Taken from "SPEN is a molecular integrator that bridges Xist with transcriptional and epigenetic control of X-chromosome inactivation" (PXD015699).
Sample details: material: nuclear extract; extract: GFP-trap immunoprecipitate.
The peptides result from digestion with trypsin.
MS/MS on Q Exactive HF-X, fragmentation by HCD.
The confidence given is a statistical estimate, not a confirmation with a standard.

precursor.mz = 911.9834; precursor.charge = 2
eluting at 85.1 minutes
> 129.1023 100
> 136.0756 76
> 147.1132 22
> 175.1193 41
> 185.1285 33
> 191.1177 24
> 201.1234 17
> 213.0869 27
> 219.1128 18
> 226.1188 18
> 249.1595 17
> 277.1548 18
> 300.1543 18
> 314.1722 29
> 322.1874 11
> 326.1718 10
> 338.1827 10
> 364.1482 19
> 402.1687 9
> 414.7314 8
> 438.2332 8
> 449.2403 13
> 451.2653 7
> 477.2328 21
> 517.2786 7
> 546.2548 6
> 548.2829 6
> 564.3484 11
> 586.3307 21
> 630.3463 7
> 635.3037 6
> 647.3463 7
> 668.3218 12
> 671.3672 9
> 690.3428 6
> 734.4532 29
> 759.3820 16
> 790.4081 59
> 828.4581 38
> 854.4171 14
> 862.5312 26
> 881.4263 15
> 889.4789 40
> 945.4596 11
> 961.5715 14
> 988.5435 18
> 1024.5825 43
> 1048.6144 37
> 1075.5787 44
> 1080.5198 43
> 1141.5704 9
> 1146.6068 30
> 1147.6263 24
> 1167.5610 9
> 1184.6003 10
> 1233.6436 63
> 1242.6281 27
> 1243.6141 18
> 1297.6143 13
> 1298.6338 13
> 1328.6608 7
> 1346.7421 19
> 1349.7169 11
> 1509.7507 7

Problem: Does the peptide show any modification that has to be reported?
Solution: None.

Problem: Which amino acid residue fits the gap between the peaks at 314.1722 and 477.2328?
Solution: The interval measures 163.0606 and matches tyrosine (Y), residue mass 163.0633.

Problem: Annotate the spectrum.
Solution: 136.0756 [Y immonium], 175.1193 [y1], 185.1285 [b2], 314.1722 [b3], 322.1874 [y2], 364.1482 [internal AEY], 449.2403 [a4], 477.2328 [b4], 790.4081 [y6], 889.4789 [y7], 988.5435 [y8], 1075.5787 [y9], 1146.6068 [y10], 1233.6436 [y11], 1346.7421 [y12]

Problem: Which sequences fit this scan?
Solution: IAEYLSASVVPLEEFR - very high